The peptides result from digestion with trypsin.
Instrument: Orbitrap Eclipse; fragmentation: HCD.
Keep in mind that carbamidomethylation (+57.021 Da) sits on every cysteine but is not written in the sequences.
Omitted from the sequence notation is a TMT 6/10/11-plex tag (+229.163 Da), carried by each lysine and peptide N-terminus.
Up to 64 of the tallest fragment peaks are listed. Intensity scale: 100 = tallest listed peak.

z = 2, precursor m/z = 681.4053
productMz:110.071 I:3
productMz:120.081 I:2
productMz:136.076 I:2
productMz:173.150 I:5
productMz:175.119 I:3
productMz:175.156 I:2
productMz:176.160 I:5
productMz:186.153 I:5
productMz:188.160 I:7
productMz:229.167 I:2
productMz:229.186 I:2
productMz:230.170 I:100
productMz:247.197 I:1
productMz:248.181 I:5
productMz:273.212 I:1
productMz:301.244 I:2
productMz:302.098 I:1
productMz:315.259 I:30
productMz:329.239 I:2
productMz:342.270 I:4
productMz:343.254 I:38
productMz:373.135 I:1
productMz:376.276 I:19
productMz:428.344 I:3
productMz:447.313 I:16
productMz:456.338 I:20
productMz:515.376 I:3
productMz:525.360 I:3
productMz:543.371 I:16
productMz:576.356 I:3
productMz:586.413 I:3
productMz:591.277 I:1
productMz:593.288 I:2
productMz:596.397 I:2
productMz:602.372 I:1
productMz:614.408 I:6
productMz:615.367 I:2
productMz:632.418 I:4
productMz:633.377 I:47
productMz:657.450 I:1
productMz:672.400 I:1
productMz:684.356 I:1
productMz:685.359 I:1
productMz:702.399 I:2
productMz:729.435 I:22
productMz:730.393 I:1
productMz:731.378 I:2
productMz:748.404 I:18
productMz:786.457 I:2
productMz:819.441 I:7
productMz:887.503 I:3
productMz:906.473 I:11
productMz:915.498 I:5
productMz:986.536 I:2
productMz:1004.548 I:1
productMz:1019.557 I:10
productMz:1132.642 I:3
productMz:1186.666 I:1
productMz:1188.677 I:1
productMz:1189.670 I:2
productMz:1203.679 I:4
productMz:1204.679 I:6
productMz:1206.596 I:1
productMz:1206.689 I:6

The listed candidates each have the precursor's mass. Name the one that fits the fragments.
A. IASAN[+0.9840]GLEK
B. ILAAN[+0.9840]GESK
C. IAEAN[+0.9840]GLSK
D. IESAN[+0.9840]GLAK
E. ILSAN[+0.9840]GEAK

Candidate E, ILSAN[+0.9840]GEAK.

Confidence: firm, 99%
What each peak is: cleaved tag (230.170), int. N[+0.9840]GE (302.098), a1 (315.259), b1 (343.254), int. AN[+0.9840]GE (373.135), y1 (376.276), a2 (428.344), y2 (447.313), b2 (456.338), a3 (515.376), b3-18 (525.360), b3 (543.371), y3 (576.356), a4 (586.413), b4-18 (596.397), b4 (614.408), y4-18 (615.367), y4 (633.377), prec-18(2+) (672.400), b5 (729.435), y5-18 (730.393), y5-17 (731.378), y5 (748.404), b6 (786.457), y6 (819.441), a7 (887.503), y7 (906.473), b7 (915.498), b8 (986.536), y8 (1019.557)